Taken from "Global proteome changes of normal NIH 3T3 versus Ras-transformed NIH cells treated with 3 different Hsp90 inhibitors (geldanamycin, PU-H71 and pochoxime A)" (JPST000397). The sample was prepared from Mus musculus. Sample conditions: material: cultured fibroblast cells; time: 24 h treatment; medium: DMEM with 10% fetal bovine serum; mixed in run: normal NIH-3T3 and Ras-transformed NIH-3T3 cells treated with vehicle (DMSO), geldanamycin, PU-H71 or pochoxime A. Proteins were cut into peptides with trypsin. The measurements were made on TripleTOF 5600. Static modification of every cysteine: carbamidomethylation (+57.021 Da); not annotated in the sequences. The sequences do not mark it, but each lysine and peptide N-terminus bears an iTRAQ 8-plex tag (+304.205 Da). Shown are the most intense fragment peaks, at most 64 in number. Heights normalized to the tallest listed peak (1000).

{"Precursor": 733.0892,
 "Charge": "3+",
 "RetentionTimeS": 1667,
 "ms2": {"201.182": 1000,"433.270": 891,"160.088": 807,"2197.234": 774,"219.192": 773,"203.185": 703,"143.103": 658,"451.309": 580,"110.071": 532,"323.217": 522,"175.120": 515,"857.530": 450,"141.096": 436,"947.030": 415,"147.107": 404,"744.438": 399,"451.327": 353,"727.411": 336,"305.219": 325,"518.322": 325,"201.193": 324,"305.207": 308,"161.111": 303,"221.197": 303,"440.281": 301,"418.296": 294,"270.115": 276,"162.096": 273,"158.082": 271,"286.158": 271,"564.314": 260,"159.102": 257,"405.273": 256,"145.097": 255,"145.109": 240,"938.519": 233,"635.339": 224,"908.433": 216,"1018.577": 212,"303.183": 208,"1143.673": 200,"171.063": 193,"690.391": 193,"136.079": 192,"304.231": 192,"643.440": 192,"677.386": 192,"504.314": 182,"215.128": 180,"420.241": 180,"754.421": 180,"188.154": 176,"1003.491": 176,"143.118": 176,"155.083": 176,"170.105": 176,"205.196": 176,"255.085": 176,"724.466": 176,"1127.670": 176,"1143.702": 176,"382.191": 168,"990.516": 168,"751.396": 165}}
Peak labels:
175.120,y1
303.183,y2
744.438,y6
857.530,y7
433.270,b1
564.314,b2
635.339,b3
908.433,b6
727.411,b8(2+)
405.273,a1
Shortlist:
  QMADTGKLNTLLQR, 99%
Molecular formula: C80[13C]14H165N27[15N]2O28S
Mass error: -2.4 ppm
Backbone bonds with an ion: 8 of 13
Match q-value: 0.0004
Protein match: Heterogeneous nuclear ribonucleoprotein U (Hnrnpu, Q8VEK3)
Location: 521-534
Taxon: Mus musculus
Observed mass: 2196.246 Da
Order not shown by the fragments: D4-G6, N9-L12